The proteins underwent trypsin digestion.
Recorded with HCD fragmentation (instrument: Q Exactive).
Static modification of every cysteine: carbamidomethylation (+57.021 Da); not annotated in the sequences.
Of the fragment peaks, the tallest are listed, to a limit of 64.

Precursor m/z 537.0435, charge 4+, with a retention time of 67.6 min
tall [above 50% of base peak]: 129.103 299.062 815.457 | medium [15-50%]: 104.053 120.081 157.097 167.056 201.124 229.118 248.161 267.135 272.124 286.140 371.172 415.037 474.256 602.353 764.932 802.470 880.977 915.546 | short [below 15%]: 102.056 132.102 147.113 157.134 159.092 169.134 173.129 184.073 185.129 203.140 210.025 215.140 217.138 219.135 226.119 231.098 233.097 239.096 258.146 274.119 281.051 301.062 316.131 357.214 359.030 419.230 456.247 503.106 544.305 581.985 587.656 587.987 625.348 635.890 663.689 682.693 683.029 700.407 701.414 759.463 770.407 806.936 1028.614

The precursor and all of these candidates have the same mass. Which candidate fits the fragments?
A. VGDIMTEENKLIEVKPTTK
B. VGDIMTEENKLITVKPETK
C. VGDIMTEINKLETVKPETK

B, sequence VGDIMTEENKLITVKPETK.

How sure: 0.99
Ions assigned: 102.056 -> Imm-E, 104.053 -> Imm-M, 129.103 -> a2, 147.113 -> y1, 157.097 -> b2, 173.129 -> internal TV-CO, 201.124 -> internal TV, 215.140 -> internal IT, 229.118 -> y4-NH3(2+), 231.098 -> internal TE, 233.097 -> internal MT, 248.161 -> y2, 272.124 -> b3, 286.140 -> internal GDI, 456.247 -> y4-H2O, 474.256 -> y4, 587.656 -> y15(3+), 587.987 -> y15(3+) isotope, 602.353 -> y5, 625.348 -> y16(3+), 635.890 -> y11(2+), 663.689 -> y17(3+), 682.693 -> y18(3+), 683.029 -> y18(3+) isotope, 700.407 -> y12(2+), 701.414 -> y6, 764.932 -> y13(2+), 802.470 -> y7, 806.936 -> y14-NH3(2+), 815.457 -> y14(2+), 880.977 -> y15(2+), 915.546 -> y8